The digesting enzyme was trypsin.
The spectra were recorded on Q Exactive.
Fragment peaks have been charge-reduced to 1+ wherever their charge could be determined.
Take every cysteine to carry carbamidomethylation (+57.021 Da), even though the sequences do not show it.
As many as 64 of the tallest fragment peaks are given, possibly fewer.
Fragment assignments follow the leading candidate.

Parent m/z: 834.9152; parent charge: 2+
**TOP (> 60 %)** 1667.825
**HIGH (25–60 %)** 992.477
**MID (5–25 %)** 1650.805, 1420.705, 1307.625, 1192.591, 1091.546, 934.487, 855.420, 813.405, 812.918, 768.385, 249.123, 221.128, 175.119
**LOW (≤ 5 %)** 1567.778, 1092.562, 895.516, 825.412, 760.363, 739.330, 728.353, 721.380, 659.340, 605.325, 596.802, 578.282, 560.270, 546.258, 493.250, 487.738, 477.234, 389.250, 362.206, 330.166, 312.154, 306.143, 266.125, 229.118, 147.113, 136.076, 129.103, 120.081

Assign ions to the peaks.
120.081: imm. F, 136.076: imm. Y, 175.119: y1, 221.128: a2, 229.118: internal ID, 249.123: b2, 312.154: internal IDT-H2O, 330.166: internal IDT, 362.206: b3, 389.250: y3, 477.234: b4, 487.738: y8-H2O++, 560.270: b5-H2O, 578.282: b5, 596.802: y10++, 605.325: y5, 659.340: b6-H2O, 768.385: y6, 855.420: y7, 992.477: y8, 1091.546: y9, 1192.591: y10, 1307.625: y11, 1420.705: y12, 1567.778: y13

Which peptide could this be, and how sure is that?
TFIDTVHSYSETIR
Posterior probability: 99%
Also possible: n/a

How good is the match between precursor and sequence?
Calculated m/z: 834.9150; error: +0.2 ppm.

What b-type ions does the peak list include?
b2, b3, b4 and b5.

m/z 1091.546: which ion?
The peak at m/z 1091.546 is y9: the last 9 residues (VHSYSETIR), charge 1+.

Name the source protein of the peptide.
Uroporphyrinogen decarboxylase (NEMVEDRAFT_v1g190553, A7SJQ0), residues 349 to 362.